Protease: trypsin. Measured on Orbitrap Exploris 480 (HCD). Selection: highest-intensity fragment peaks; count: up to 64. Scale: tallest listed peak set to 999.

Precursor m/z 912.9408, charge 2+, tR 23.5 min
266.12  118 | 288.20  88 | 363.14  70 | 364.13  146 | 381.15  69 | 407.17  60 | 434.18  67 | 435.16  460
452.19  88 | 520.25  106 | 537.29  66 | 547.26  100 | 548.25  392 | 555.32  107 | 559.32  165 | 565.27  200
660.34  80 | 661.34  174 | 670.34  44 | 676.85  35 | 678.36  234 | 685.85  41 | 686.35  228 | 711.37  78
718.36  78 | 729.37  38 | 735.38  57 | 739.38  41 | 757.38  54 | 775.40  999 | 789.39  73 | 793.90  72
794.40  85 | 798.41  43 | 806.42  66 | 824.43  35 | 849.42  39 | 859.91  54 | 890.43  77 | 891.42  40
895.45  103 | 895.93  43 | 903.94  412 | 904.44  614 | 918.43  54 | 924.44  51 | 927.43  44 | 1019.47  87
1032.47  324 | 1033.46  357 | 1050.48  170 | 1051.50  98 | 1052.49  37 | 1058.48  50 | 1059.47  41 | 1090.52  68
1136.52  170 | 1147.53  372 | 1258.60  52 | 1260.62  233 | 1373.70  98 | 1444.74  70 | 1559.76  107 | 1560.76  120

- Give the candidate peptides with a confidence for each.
  QHDALLGAEDPKLSEMA
Probability correct: 99%
Also possible: n/a

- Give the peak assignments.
  b2 266.12, b3-H2O 363.14, b3-NH3 364.13, b3 381.15, b4-H2O 434.18, b4-NH3 435.16, b4 452.19, b5-H2O 547.26, b5-NH3 548.25, int(PKLSE) 555.32, b5 565.27, b6-H2O 660.34, b6-NH3 661.34, b6 678.36, b13-H2O++ 685.85, b13-NH3++ 686.35, b7-NH3 718.36, b14-H2O++ 729.37, b7 735.38, y7-H2O 757.38, y7 775.40, b8-NH3 789.39, b15-H2O++ 793.90, b15-NH3++ 794.40, b8 806.42, b16-NH3++ 859.91, y8 890.43, p-H2O++ 903.94, p-NH3++ 904.44, b9-NH3 918.43, y9 1019.47, b10-H2O 1032.47, b10-NH3 1033.46, b10 1050.48, y10 1090.52, b11 1147.53, b12-NH3 1258.60, y12 1260.62, y13 1373.70, y14 1444.74, y15 1559.76, y15 iso1 1560.76

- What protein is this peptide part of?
  Propionyl-CoA carboxylase, alpha subunit (pccA, Q1DDA2), residues 445 to 461.

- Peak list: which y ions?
  y7, y8, y9, y10, y12, y13, y14 and y15.

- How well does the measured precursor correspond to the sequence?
  By calculation the m/z is 912.9435, which means an error of -2.9 ppm.